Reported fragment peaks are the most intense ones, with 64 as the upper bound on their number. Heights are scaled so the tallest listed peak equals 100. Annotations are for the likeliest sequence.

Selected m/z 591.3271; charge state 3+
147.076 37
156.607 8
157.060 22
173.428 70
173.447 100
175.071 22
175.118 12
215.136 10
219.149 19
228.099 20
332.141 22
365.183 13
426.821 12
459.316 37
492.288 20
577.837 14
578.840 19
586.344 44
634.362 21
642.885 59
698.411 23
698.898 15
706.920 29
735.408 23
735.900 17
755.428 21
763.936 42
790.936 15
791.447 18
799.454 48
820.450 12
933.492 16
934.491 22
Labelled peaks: {"147.076": "a2", "157.060": "b2-H2O", "175.071": "b2", "228.099": "b3-H2O", "459.316": "y3", "586.344": "y9(2+)", "642.885": "y10(2+)", "706.920": "y11(2+)", "755.428": "y12-NH3(2+)", "763.936": "y12(2+)", "790.936": "y13-NH3(2+)", "799.454": "y13(2+)"}
Candidates:
1. SSANQLEEIIIDRRK: 90%
Calculated mass: 1770.9588 Da; Intensity explained: 45%; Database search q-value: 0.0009; Source protein: Carbon monoxide dehydrogenase (cooS, Q18CR1); Measured neutral mass: 1770.959 Da; Residues the ladder does not order: E7-D12, R13-K15

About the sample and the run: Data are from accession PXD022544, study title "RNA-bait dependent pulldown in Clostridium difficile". Sample: Clostridioides difficile 630. The sample: strain: 630; material: cell lysate; extract: RNA-bait pull-down eluate (streptavidin beads). Cleavage enzyme: trypsin. Run on Orbitrap Fusion, fragmented with HCD.